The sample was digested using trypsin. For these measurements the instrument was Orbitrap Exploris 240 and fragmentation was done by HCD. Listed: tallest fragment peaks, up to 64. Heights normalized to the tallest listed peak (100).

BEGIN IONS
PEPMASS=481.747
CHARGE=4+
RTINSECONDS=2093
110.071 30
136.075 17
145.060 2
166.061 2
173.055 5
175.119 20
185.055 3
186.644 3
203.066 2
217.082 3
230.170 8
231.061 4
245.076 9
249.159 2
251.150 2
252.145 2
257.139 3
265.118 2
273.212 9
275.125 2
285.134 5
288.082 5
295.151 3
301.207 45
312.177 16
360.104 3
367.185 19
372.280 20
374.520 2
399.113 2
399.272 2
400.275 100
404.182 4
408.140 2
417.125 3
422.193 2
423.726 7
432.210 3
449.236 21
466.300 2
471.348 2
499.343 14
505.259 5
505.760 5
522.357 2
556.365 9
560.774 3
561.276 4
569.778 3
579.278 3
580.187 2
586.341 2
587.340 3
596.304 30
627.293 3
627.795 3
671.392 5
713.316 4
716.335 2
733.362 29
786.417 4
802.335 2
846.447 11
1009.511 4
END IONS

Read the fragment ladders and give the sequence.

Precursor neutral mass is 1922.959 Da (m/z 481.747, charge state 4+).

The y ions, taken from the C-terminus, build up from water plus a proton (19.018):
y1 175.119: +156.101 = R
y2 312.177: +137.058 = H
y3 449.236: +137.059 = H
y4 596.304: +147.068 = F
y5 733.362: +137.058 = H
y6 846.447: +113.085 = L/I
y7 1009.511: +163.064 = Y
Last y -> MH+ (whole peptide): 914.46 = residues not identified by this step

Series: b; read from: N-terminus; start: a proton (1.007):
b1 301.207: +300.200 = A with the terminal +229.16
b2 400.275: +99.068 = V
b3 499.343: +99.068 = V
b4 556.365: +57.022 = G
b5 671.392: +115.027 = D
b6 786.417: +115.025 = D

Joining the ladders at b 786.417 and y 1009.511: 129.05 = E

The matched peptide reads [TMT6plex]-AVVGDDEYLHFHHR and has a calculated mass of 1922.959 Da. The masses do not tell L from I, so that choice is not read from the ladders.

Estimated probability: 99%
Annotated peaks: b2 at 400.28, b1 at 301.21, immonium H at 110.07, y4 at 596.30, y5 at 733.36, y3 at 449.24, y1 at 175.12, a2 at 372.28, y5++ at 367.19, immonium Y at 136.08, y2 at 312.18, b3 at 499.34, y6 at 846.45, b4 at 556.37, a1 at 273.21, int(DE) at 245.08, cleaved tag at 230.17, y6++ at 423.73, int(GD) at 173.06, b5 at 671.39, int(GDD) at 288.08, y7++ iso1 at 505.76, int(HF) at 285.13, y7++ at 505.26, y11++ at 713.32, b6 at 786.42, y7 at 1009.51, int(DD) at 231.06, y8-H2O++ iso1 at 561.28, y9++ iso1 at 627.80, y9++ at 627.29, y3-NH3 at 432.21, int(DDE) at 360.10, y8-H2O++ at 560.77, int(DE-CO) at 217.08, int(GDDE) at 417.13, y2-NH3 at 295.15, y8++ at 569.78, int(HF-CO) at 257.14, y4-NH3 at 579.28, int(HH) at 275.13, int(DEY) at 408.14, a3 at 471.35, int(LH) at 251.15, int(GD-CO) at 145.06, int(HFH) at 422.19, y5-NH3 at 716.34, int(DD-CO) at 203.07